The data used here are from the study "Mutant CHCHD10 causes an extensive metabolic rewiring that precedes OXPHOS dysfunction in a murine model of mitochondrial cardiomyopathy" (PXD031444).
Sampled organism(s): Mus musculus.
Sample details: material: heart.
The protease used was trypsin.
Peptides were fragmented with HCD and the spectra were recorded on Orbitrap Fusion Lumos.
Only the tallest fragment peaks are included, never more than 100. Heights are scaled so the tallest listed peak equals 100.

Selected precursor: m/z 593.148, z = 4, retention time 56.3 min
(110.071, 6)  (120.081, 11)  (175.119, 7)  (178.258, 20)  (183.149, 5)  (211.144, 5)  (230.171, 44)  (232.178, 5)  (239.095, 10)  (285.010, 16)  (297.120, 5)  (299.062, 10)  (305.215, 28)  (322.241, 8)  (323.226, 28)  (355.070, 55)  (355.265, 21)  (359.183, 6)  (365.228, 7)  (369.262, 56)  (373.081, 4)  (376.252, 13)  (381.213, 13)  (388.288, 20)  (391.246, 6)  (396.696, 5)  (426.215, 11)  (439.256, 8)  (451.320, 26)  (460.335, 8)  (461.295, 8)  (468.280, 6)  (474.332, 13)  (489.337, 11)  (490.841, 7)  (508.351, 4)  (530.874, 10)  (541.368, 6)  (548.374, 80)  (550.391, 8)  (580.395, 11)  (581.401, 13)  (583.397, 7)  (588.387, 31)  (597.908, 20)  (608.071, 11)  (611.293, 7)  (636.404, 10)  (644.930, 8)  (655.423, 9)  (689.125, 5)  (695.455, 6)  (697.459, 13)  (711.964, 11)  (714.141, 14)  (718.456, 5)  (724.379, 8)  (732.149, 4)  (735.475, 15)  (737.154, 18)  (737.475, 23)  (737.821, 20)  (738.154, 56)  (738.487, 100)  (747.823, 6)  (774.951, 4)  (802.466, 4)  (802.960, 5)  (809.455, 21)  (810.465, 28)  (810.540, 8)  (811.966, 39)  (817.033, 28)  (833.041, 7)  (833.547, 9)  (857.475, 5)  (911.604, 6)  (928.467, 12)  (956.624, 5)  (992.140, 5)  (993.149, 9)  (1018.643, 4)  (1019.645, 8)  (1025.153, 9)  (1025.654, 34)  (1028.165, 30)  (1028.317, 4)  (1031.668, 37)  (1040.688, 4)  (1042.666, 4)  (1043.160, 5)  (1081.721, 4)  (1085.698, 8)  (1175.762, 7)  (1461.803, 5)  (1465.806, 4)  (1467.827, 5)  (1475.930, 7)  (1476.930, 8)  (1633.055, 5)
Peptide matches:
* (tmtpro)-K(tmtpro)PIIDITK(tmtpro)PK(tmtpro) [0.99]
Chemical formula: C86[13C]28H197N17[15N]8O26; Share of listed intensity explained: 26%; Cleavages seen: 8 of 9; Protein: Leucine zipper transcription factor-like protein 1 (Lztfl1, Q9JHQ5); Taxon: Mus musculus
Peak annotations:
y1: 451.32
y2: 548.37
y3++: 490.84
y4: 1081.72
y4++: 541.37
y5++: 597.91
y6++: 655.42
y7++: 711.96
y9: 1633.06
y9++: 817.03
b1++: 369.26
b3++: 474.33
b4++: 530.87
b5: 1175.76
b5++: 588.39
b6++: 644.93
b7++: 695.46
b8++: 911.60
b8+++: 608.07
internal-PIID: 439.26
whole tag: 305.22